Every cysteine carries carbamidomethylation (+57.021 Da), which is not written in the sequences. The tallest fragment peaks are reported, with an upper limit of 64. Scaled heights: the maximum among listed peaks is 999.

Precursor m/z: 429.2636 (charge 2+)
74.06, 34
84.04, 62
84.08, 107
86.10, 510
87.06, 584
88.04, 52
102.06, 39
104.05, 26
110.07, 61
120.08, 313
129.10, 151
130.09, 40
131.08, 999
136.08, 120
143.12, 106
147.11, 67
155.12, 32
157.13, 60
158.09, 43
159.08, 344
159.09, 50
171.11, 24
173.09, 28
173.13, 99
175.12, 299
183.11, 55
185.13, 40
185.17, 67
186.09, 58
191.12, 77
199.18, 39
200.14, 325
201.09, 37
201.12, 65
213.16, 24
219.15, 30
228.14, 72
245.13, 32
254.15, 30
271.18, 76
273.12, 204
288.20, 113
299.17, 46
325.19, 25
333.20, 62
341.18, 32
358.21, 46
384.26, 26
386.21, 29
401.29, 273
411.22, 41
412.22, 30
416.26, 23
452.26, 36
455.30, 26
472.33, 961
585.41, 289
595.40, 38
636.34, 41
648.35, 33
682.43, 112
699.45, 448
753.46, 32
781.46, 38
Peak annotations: {"131.08": "a2+", "472.33": "y4+", "87.06": "immonium N", "86.10": "immonium L/I", "699.45": "y6+", "159.08": "b2+", "200.14": "int NI-CO", "175.12": "y1+", "585.41": "y5+", "401.29": "y3+", "273.12": "b3+", "288.20": "y2+", "682.43": "y6-NH3+", "271.18": "y2-NH3+", "228.14": "int NI", "157.13": "int IA-CO", "186.09": "int AN", "299.17": "int ANI", "358.21": "a4+", "158.09": "y1-NH3+", "185.13": "int IA", "245.13": "a3+", "753.46": "y7-NH3+", "386.21": "b4+", "384.26": "y3-NH3+", "455.30": "y4-NH3+"}
What it could be:
  SANIALIR - confident
Modifications: none
Elemental formula: C37H68N12O11
Mass error: -0.5 ppm
Explained intensity: 73%
Cleavages seen: 6 of 7
Observed mass: 856.513 Da
Order taken from the database: S1-A2

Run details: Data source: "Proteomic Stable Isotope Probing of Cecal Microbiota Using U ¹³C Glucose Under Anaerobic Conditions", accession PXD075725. Sample details: organism: mouse cecal microbiota; treatment: 100% U-13C glucose labelling; medium: deoxygenated M9 medium with 0.3 g/L sodium thioglycolate; setting: anaerobic incubation. The protease used was trypsin. Instrument used: Orbitrap Fusion Lumos. Fragmentation used: HCD.